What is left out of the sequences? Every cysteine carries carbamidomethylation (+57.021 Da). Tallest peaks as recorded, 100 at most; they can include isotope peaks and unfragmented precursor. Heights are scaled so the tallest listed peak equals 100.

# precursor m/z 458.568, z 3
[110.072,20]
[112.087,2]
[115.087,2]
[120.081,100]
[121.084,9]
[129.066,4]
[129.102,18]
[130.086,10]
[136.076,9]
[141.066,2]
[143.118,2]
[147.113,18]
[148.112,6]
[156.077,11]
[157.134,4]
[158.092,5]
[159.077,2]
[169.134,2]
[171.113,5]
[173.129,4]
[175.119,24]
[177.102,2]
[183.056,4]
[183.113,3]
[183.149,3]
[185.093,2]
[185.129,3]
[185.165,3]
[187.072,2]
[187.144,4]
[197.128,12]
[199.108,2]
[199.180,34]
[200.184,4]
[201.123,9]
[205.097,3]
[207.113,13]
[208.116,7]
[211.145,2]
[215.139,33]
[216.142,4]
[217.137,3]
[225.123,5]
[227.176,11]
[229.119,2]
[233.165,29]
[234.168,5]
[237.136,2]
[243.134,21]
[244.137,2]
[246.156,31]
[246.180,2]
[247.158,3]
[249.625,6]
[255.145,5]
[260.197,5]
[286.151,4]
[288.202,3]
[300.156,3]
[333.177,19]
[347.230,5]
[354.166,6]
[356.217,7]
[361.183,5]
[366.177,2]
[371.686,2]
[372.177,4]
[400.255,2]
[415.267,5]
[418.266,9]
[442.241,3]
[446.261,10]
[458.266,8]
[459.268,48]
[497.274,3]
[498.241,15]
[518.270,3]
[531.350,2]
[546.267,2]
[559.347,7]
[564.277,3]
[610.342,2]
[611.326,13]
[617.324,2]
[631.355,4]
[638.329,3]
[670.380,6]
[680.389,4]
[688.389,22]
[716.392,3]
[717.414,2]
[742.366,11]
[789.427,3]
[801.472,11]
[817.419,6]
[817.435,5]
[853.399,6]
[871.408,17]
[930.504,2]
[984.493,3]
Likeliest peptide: FIEIEMIHDAR (99%)
Monoisotopic mass: 1372.6809 Da
Bonds covered: 8 of 10
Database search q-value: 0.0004
Source protein: SFRICE_003381 (LOC118263330, A0A2H1VAA0)
Position in protein: 102-112
Residues the ladder does not order: F1-E3
Labelled peaks:
m/z 175.119: y1
m/z 246.156: y2
m/z 361.183: y3
m/z 498.241: y4
m/z 249.625: y4++
m/z 611.326: y5
m/z 742.366: y6
m/z 371.686: y6++
m/z 871.408: y7
m/z 984.493: y8
m/z 158.092: y1-NH3
m/z 853.399: y7-H2O
m/z 233.165: a2
m/z 354.166: int(EIE-H2O)
m/z 356.217: int(IEI)
m/z 366.177: int(IHD)
m/z 372.177: int(EIE)
m/z 110.072: imm. H
m/z 112.087: imm. R-NH3
m/z 120.081: imm. F
m/z 121.084: imm. F isotope
m/z 234.168: a2 isotope
m/z 247.158: y2 isotope

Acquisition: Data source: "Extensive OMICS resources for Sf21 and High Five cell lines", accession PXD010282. The study's record names Spodoptera frugiperda and Trichoplusia ni. Conditions of this sample: strain: Sf21; material: cells; extract: tryptic peptides, high pH reversed-phase prefractionated; method: MaxQuant Andromeda peak list, HCD FTMS. Proteins were digested with trypsin. Peaks come from MaxQuant's processed lists, in which most multiply charged fragments are given as 1+.